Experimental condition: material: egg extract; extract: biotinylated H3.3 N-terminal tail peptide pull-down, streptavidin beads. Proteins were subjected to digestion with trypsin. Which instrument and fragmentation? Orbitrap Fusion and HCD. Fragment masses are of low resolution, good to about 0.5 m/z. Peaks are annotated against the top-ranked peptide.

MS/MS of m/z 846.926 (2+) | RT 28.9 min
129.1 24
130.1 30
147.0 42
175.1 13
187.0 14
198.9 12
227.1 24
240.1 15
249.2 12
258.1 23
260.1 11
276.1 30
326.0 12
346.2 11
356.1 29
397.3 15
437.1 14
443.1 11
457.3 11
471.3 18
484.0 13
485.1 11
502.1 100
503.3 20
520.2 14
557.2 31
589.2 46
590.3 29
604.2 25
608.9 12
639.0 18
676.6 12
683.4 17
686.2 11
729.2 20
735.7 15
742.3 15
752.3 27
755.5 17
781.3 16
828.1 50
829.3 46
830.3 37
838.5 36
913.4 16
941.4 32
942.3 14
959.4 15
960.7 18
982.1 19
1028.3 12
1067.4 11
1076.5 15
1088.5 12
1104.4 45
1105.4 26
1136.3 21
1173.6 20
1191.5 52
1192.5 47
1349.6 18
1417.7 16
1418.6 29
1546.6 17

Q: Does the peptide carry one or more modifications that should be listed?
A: No modification to report.

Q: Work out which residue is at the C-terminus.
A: Lysine (K).

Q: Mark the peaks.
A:
y1+	147.0
y2+	276.1
y4+	502.1
y5+	589.2
y6+	752.3
b5+	557.2
b7+	729.2
b9+	941.4
b9++	471.3
b10+	1104.4
b11+	1191.5
b13+	1417.7
b14+	1546.6
y2-H2O+	258.1
a9+	913.4
a10+	1076.5
y4+ iso1	503.3
b9+ iso1	942.3
b10+ iso1	1105.4
b11+ iso1	1192.5

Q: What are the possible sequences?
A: TSRPDTAVIYSPEEK
Confidence: 99%

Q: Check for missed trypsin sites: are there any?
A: Missed sites: 0.

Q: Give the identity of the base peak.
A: m/z 502.1 corresponds to y4+, i.e. the last 4 residues (PEEK), charge 1+.

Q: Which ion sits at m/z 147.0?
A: m/z 147.0 = y1+; the last residue (K), charge 1+.

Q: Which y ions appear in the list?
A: y1, y2, y4, y5 and y6.